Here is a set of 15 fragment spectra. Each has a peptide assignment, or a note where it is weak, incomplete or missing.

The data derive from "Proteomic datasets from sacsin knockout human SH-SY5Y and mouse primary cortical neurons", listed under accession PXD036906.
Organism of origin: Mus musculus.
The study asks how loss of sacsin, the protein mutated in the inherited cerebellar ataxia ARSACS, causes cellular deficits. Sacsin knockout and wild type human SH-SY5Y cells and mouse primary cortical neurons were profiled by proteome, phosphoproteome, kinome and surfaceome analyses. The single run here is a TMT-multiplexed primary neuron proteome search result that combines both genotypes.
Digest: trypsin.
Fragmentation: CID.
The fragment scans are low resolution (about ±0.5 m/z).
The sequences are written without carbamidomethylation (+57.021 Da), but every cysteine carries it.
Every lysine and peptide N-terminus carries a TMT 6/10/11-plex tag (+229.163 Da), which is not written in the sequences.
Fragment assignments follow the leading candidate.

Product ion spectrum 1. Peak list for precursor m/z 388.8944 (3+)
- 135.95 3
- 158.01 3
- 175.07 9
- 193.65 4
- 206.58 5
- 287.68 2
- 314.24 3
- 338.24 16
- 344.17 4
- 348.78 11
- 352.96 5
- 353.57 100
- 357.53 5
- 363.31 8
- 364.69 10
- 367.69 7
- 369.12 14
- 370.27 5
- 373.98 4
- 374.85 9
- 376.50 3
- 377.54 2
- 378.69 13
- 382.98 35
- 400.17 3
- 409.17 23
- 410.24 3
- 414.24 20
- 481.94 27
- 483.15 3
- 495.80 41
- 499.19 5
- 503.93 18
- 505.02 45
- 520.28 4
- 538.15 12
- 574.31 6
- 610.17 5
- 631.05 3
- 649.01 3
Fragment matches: 175.07 -> y1 +R, 338.24 -> y2 +Y, 409.17 -> y3 +A, 538.15 -> y4 +E, 499.19 -> b2 +RL, 378.69 -> b4^2 +QE, 414.24 -> b5^2 +A, 495.80 -> b6^2 +Y, 158.01 -> y1-NH3, 382.98 -> prec-H2O^3, 135.95 -> imm(Y), 410.24 -> y3 iso1
Proposed peptide: RLQEAYR (0.99)
Precursor error: -0.0 ppm
Explained intensity: 36%
Stretches of unproven order: R1-L2

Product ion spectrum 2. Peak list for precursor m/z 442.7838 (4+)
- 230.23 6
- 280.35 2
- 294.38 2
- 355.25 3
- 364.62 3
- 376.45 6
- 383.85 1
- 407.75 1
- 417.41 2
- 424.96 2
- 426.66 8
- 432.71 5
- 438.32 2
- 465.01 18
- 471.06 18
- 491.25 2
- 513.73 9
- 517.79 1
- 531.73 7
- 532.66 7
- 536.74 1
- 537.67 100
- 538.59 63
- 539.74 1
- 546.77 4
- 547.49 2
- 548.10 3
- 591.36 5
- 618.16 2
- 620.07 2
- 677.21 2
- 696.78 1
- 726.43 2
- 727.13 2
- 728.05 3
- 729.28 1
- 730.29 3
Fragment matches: 591.36 -> y6^2, 465.01 -> b6^3, 438.32 -> prec-H2O^4
Proposed peptide: KFKGEDK (0.99)
Precursor error: -0.3 ppm
Explained intensity: 8%
Stretches of unproven order: F2-D6

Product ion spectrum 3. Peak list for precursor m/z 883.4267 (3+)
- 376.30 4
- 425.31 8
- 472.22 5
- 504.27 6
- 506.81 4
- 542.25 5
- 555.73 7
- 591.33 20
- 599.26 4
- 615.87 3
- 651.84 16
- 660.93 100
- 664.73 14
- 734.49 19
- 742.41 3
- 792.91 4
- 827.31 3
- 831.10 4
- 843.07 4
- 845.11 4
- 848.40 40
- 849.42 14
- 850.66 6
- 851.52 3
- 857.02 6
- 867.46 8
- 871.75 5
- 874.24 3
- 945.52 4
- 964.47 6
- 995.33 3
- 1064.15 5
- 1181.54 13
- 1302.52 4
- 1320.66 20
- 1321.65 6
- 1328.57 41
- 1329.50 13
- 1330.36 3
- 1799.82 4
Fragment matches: 376.30 -> y1 +K, 504.27 -> y2 +Q, 425.31 -> y5^2 +PTF, 964.47 -> y6 +D, 1320.66 -> y10, 660.93 -> y10^2, 827.31 -> y13^2 +DAF, 867.46 -> b6, 995.33 -> b7 +Q, 1181.54 -> b9 +DA, 591.33 -> b9^2, 1328.57 -> b10 +F, 843.07 -> b14^2, 1799.82 -> b15 +D, 651.84 -> y10-H2O^2, 599.26 -> b4-H3PO4, 615.87 -> b10-H3PO4^2, 1064.15 -> b18-H2O^2, 664.73 -> b10^2 or b11-H3PO4^2, 734.49 -> y11^2 or y4-H2O, 1321.65 -> y10 iso1, 1329.50 -> b10 iso1
Proposed peptide: S(+79.97)NSVGIQDAFPDGSDPTFQK (0.60); alternatively SNS(+79.97)VGIQDAFPDGSDPTFQK (0.40)
Positional isomers that this scan does not fully resolve.

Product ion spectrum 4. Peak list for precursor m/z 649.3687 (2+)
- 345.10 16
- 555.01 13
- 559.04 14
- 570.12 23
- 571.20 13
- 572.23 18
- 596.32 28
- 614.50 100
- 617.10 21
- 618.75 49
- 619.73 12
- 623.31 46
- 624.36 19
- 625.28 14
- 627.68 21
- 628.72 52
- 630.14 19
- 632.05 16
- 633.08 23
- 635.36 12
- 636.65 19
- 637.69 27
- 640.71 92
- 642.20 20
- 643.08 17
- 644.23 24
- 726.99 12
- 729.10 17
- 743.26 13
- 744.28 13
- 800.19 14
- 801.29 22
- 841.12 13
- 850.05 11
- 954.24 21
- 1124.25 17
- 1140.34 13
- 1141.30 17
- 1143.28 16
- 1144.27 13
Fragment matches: 345.10 -> b1 +D, 642.20 -> b4 +LLA, 743.26 -> b5 +T, 614.50 -> a4, 640.71 -> prec-H2O^2
Proposed peptide: DLLATGPPER (0.95)
Precursor error: -0.9 ppm
Explained intensity: 26%
Stretches of unproven order: L2-A4, G6-R10

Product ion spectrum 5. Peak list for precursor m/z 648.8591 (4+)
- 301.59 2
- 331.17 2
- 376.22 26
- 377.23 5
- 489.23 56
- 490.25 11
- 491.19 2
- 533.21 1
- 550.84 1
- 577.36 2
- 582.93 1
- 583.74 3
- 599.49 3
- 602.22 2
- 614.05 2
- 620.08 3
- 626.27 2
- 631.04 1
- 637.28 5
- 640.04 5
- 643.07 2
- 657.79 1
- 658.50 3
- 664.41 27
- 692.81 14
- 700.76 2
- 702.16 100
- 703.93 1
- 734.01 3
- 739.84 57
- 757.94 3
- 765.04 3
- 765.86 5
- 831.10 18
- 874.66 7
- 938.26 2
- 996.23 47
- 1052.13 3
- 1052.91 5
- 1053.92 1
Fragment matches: 376.22 -> y1 +K, 489.23 -> y2 +I, 831.10 -> b12^2, 874.66 -> b13^2 +S, 996.23 -> b15^2 +QD, 692.81 -> b10-NH3^2, 377.23 -> y1 iso1, 490.25 -> y2 iso1
Proposed peptide: SLQLLMDRVDEMSQDIIK (0.99)
Precursor error: +0.2 ppm
Explained intensity: 42%
Stretches of unproven order: S1-M12, Q14-D15

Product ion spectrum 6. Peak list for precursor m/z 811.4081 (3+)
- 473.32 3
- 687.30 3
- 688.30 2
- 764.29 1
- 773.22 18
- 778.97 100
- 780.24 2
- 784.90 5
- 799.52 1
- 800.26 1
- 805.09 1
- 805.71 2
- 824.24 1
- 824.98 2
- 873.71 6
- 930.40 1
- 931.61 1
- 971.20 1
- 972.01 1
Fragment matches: 473.32 -> y2 +PK, 687.30 -> y4 +LT, 873.71 -> b14^2, 778.97 -> prec-H3PO4^3, 688.30 -> y4 iso1
Proposed peptide: ANGQENGHVRS(+79.97)NGDLTPK (0.55); alternatively another sequence or form (0.45)

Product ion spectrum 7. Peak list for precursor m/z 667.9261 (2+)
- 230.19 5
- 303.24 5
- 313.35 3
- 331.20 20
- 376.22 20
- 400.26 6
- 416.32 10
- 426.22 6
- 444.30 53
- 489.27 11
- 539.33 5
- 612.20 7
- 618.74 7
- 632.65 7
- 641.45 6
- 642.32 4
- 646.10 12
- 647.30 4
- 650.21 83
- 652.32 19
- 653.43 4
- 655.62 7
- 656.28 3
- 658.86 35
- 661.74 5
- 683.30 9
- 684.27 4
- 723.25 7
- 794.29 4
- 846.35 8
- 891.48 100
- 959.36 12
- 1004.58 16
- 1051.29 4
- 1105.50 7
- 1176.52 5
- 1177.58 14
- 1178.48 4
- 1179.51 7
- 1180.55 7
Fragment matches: 376.22 -> y1 +K, 489.27 -> y2 +I, 652.32 -> y3 +Y, 723.25 -> y4 +A, 794.29 -> y5 +A, 891.48 -> y6 +P, 1004.58 -> y7 +L, 331.20 -> b1 +T, 444.30 -> b2 +L, 612.20 -> b4 +PA, 683.30 -> b5 +A, 846.35 -> b6 +Y, 959.36 -> b7 +I, 426.22 -> b2-H2O, 303.24 -> a1, 416.32 -> a2, 658.86 -> prec-H2O^2, 653.43 -> y3 iso1, 684.27 -> b5 iso1
Proposed peptide: TLPAAYIK (0.99)
Precursor error: +0.1 ppm
Explained intensity: 63%
Stretches of unproven order: none

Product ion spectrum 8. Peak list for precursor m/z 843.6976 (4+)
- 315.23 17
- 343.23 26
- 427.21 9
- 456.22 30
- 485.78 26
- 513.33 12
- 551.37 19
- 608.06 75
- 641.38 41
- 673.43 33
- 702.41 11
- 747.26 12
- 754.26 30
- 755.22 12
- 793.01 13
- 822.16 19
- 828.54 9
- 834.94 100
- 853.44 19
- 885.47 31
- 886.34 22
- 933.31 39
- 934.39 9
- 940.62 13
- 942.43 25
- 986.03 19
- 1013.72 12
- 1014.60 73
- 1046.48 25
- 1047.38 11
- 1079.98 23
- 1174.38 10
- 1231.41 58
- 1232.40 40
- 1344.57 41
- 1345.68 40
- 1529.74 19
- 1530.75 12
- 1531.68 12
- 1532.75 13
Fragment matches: 828.54 -> y15^2, 885.47 -> y16^2 +N, 986.03 -> y18^2 +SL, 1079.98 -> y20^2 +MG, 485.78 -> b8^2, 551.37 -> b9^2 +M, 608.06 -> b10^2 +L, 673.43 -> b11^2 +M, 942.43 -> y17^2 or a8
Proposed peptide: EAPGMALAMLMGSLNVTPLGMLSRPVCGIR (0.90)
Precursor error: -0.3 ppm
Explained intensity: 24%
Stretches of unproven order: E1-A8, S13-L14, V16-R30

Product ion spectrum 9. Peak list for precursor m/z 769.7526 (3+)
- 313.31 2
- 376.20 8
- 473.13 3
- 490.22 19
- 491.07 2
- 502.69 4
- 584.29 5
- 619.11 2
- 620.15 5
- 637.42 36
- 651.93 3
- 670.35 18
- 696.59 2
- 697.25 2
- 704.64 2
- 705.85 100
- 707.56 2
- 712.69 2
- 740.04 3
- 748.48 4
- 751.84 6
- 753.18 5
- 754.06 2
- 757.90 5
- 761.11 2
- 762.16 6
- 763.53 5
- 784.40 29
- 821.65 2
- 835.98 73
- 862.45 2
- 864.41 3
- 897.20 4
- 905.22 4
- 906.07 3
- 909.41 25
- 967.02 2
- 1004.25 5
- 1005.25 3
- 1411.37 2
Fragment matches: 376.20 -> y1 +K, 490.22 -> y2 +N, 637.42 -> y3 +F, 784.40 -> y4 +F, 905.22 -> b7, 502.69 -> b8^2 +V, 670.35 -> b11^2 +YDG, 705.85 -> b12^2 +A, 835.98 -> b14^2 +LF, 909.41 -> b15^2 +F, 491.07 -> y2 iso1, 906.07 -> b7 iso1
Proposed peptide: VDGTGFVVYDGALFFNK (0.99)
Precursor error: +0.3 ppm
Explained intensity: 78%
Stretches of unproven order: V1-V7, Y9-G11

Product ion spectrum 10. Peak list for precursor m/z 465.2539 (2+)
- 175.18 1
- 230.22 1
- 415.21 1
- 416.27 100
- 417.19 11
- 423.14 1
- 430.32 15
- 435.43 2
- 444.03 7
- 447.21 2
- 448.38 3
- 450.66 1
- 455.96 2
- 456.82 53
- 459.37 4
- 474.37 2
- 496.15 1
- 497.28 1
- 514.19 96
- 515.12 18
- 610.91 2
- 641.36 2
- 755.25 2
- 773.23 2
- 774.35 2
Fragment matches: 514.19 -> y5, 416.27 -> b2 +AD, 641.36 -> b4 +PQ, 755.25 -> b6 +GG, 515.12 -> y5 iso1
Proposed peptide: ADPQGGR (0.98)
Precursor error: +0.3 ppm
Explained intensity: 66%
Stretches of unproven order: A1-D2, P3-Q4

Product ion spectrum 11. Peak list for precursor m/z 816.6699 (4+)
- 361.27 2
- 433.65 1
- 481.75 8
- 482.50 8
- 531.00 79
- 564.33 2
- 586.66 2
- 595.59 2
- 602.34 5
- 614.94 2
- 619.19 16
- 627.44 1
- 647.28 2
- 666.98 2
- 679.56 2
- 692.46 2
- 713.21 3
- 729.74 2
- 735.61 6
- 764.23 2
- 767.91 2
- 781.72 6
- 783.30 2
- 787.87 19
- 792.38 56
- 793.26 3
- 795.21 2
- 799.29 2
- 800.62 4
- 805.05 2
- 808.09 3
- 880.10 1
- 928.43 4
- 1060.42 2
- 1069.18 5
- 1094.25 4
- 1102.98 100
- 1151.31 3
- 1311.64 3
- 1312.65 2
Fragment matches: 602.34 -> y3 +PEK, 482.50 -> y6^2 +PPS(+79.97), 531.00 -> y7^2 +P, 928.43 -> y12^2, 619.19 -> y12^3, 679.56 -> y13^3 +T(+79.97), 1069.18 -> y14^2 +T, 713.21 -> y14^3, 627.44 -> b5, 1102.98 -> b17^2, 481.75 -> y7-H3PO4^2, 1311.64 -> b12-H3PO4, 792.38 -> prec-H3PO4^4, 1312.65 -> b12-H3PO4 iso1
Proposed peptide: AAVGVTGNDITT(+79.97)PPNKEPPPS(+79.97)PEK (0.80); alternatively AAVGVTGNDIT(+79.97)TPPNKEPPPS(+79.97)PEK (0.05); alternatively another sequence or form (0.15)
Positional isomers that this scan does not fully resolve.

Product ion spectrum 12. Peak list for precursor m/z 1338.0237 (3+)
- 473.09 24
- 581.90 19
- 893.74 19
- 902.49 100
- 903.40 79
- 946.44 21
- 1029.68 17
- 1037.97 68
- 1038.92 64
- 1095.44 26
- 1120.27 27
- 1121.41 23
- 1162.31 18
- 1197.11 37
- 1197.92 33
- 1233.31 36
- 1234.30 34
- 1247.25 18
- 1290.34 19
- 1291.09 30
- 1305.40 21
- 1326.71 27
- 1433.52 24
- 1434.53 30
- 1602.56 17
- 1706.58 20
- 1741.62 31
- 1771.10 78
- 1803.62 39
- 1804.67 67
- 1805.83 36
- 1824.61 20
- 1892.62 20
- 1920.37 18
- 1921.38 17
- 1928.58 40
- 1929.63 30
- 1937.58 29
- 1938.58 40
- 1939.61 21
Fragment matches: 473.09 -> y2 +PK, 1162.31 -> y8, 581.90 -> y8^2, 1706.58 -> y13, 1803.62 -> y14 +P, 902.49 -> y14^2, 1037.97 -> y17^2 +PSS, 1095.44 -> y18^2 +N, 1197.11 -> y20^2 +GF, 1290.34 -> y22^2 +SV, 1120.27 -> b9, 1233.31 -> b10 +I, 1433.52 -> b12 +AE, 1937.58 -> b17, 1602.56 -> b14-NH3, 1121.41 -> b9 iso1, 1234.30 -> b10 iso1, 1938.58 -> b17 iso1
Proposed peptide: GGTSPYNTLIAESVGFNPSSPPVFNSPGSYREPK (0.90)
Precursor error: +1.8 ppm
Explained intensity: 45%
Stretches of unproven order: G1-L9, A11-E12, S13-V14, G15-F16, P18-S20, P22-S26, P27-E32, P33-K34

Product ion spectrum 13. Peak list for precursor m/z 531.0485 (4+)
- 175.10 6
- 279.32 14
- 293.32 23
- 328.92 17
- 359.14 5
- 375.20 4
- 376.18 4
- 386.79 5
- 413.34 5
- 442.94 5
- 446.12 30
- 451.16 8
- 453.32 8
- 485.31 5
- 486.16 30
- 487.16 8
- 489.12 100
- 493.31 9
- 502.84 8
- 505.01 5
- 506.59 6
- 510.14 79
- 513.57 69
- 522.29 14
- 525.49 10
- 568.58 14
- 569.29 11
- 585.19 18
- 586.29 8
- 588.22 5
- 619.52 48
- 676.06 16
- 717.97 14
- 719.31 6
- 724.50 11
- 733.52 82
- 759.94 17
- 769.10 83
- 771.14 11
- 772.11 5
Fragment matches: 175.10 -> y1 +R, 568.58 -> y9^2, 619.52 -> y10^2 +T, 676.06 -> y11^2 +L, 451.16 -> y11^3, 733.52 -> y12^2 +D, 489.12 -> y12^3, 769.10 -> y13^2 +A, 486.16 -> b2 +QQ, 585.19 -> b3 +V, 771.14 -> b5 +AD, 493.31 -> b7^2 +LT, 717.97 -> b11^2, 724.50 -> y12-H2O^2, 759.94 -> y13-H2O^2, 487.16 -> b2 iso1, 586.29 -> b3 iso1, 772.11 -> b5 iso1
Proposed peptide: QQVADLTAQLHELNRR (0.99)
Precursor error: -0.2 ppm
Explained intensity: 59%
Stretches of unproven order: Q1-Q2, A8-H11, E12-R15

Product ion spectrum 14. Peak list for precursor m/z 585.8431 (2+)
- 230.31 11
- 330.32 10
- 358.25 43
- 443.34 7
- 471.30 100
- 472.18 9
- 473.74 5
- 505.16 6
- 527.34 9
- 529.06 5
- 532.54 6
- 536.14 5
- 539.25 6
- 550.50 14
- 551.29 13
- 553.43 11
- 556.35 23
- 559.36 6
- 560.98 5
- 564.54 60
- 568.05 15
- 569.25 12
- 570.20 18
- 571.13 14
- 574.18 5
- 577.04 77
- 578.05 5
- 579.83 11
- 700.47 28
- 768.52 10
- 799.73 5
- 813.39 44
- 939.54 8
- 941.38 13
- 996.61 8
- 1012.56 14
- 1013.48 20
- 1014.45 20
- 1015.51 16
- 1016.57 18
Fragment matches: 700.47 -> y7, 813.39 -> y8 +L, 358.25 -> b1 +Q, 471.30 -> b2 +L, 768.52 -> b5 +LPS, 939.54 -> b7 +GN, 996.61 -> b8 +G, 570.20 -> y6-NH3, 330.32 -> a1, 443.34 -> a2, 556.35 -> a3, 577.04 -> prec-H2O^2, 472.18 -> b2 iso1
Proposed peptide: QLLPSGNGR (0.99)
Precursor error: -0.3 ppm
Explained intensity: 54%
Stretches of unproven order: L3-S5, G6-N7

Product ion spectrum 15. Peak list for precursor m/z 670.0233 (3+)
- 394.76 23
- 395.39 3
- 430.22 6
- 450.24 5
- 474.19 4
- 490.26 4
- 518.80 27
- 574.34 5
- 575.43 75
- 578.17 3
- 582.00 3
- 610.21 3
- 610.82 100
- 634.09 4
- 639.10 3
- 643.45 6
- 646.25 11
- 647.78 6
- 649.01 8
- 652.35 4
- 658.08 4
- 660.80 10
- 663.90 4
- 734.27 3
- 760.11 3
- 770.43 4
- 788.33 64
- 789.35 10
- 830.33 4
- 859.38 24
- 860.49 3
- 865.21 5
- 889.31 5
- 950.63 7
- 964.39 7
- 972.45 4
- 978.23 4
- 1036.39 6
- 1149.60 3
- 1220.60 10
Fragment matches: 450.24 -> y4, 578.17 -> y5 +Q, 788.33 -> y7 +PL, 394.76 -> y7^2, 859.38 -> y8 +A, 430.22 -> y8^2, 972.45 -> y9 +L, 574.34 -> b3 +SQE, 889.31 -> b6 +VTD, 1036.39 -> b7 +F, 518.80 -> b7^2, 1149.60 -> b8 +L, 575.43 -> b8^2, 1220.60 -> b9 +A, 610.82 -> b9^2, 830.33 -> b13^2, 770.43 -> y7-H2O, 789.35 -> y7 iso1, 860.49 -> y8 iso1
Proposed peptide: SQEVTDFLAPLQTSSR (0.90)
Precursor error: +0.2 ppm
Explained intensity: 78%
Stretches of unproven order: S1-E3, V4-D6, P10-L11, S14-R16